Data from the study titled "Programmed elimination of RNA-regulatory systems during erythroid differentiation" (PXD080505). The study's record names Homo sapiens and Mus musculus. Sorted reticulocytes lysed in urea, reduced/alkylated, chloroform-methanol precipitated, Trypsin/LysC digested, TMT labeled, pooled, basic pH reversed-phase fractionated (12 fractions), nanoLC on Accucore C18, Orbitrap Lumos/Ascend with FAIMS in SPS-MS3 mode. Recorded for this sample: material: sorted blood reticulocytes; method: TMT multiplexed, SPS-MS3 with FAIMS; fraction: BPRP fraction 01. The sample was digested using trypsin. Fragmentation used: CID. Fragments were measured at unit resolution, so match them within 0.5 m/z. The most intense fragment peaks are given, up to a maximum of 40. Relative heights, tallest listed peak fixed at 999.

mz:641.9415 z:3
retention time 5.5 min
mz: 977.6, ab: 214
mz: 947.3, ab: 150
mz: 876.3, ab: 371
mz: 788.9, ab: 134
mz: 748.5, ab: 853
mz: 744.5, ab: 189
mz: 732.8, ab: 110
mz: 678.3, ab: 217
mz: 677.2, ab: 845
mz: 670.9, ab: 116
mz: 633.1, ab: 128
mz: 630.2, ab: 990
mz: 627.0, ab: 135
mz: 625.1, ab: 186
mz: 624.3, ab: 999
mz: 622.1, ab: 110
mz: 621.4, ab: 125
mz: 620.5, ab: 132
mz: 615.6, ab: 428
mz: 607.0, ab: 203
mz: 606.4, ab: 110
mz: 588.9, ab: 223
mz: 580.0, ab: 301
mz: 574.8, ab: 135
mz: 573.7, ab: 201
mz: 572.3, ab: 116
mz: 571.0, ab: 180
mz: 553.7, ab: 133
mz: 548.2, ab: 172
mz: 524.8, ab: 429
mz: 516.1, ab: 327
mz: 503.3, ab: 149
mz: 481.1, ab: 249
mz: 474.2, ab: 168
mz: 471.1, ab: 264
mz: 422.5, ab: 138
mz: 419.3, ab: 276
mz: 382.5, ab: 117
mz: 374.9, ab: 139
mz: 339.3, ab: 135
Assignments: 624.3 b13 2+, 748.5 y6, 677.2 y5, 524.8 b11 2+, 615.6 b13-H2O 2+, 876.3 y7, 516.1 b11-H2O 2+, 580.0 b12-H2O 2+, 419.3 y3, 588.9 b12 2+, 678.3 y5 isotope, 977.6 b10, 744.5 b15-H2O 2+ or b8-NH3, 548.2 y4, 474.2 y8 2+, 947.3 y8, 503.3 b5, 374.9 y6 2+, 339.3 y5 2+, 572.3 b6-H2O
Matches:
1. QLSSSSGNTDAQAEEDER (high)
Mods: none
Calculated mass: 1922.8090 Da
Precursor mass error: -3.3 ppm
Explained intensity: 63%
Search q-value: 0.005
From protein: CAP-Gly domain-containing linker protein 1 (Clip1, Q922J3)
Position in protein: 1253-1270
Residues whose order the peaks leave open: Q1-S5, S6-D10, D16-R18